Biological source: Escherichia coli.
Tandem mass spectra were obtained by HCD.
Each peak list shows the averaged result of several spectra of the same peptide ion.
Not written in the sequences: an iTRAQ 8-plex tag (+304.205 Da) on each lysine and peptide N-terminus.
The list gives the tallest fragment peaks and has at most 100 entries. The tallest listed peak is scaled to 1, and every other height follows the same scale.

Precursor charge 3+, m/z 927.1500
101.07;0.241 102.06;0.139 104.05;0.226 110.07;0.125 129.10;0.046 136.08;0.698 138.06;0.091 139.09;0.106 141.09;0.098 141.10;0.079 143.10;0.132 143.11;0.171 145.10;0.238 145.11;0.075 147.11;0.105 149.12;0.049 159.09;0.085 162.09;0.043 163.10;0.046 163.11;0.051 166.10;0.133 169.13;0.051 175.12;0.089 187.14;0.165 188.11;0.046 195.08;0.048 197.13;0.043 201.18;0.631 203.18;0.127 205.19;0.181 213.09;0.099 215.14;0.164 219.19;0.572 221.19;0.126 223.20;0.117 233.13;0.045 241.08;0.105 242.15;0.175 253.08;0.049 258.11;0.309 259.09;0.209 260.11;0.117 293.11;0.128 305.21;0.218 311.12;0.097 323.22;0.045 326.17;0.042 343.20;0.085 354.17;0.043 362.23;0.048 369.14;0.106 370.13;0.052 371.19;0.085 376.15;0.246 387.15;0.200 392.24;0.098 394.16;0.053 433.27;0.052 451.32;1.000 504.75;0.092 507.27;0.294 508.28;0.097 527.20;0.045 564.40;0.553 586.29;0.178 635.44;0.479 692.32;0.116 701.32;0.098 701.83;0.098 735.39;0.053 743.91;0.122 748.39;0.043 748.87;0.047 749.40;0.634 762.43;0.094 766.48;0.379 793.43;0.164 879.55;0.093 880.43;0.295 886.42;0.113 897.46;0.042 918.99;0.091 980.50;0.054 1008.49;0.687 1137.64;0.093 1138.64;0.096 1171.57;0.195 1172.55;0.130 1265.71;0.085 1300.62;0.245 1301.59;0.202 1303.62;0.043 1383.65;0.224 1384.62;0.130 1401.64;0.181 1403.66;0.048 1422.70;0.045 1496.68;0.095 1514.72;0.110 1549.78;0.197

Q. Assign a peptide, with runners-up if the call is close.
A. SDLEMQYETLQEELMALK - 0.99

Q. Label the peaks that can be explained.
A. [(451.32, "y1"), (564.40, "y2"), (635.44, "y3"), (766.48, "y4"), (879.55, "y5"), (1137.64, "y7"), (1265.71, "y8"), (392.24, "b1"), (507.27, "b2"), (749.40, "b4"), (880.43, "b5"), (1008.49, "b6"), (1171.57, "b7"), (1300.62, "b8"), (1401.64, "b9"), (1514.72, "b10"), (1383.65, "b9-18"), (1384.62, "b9-17"), (1496.68, "b10-18"), (980.50, "a6"), (187.14, "int(TL-28)"), (197.13, "int(TL-18)"), (215.14, "int(TL)"), (241.08, "int(EE-18)"), (242.15, "int(LQ)"), (258.11, "int(QE)"), (259.09, "int(EE)"), (260.11, "int(MQ)"), (293.11, "int(YE)"), (343.20, "int(TLQ)"), (369.14, "int(QEE-18)"), (371.19, "int(LQE)"), (376.15, "int(YET-18)"), (387.15, "int(QEE)"), (394.16, "int(YET)"), (101.07, "Imm-Q"), (102.06, "Imm-E"), (104.05, "Imm-M"), (136.08, "Imm-Y"), (305.21, "tag ion"), (508.28, "b2 isotope"), (1138.64, "y7 isotope"), (1172.55, "b7 isotope")]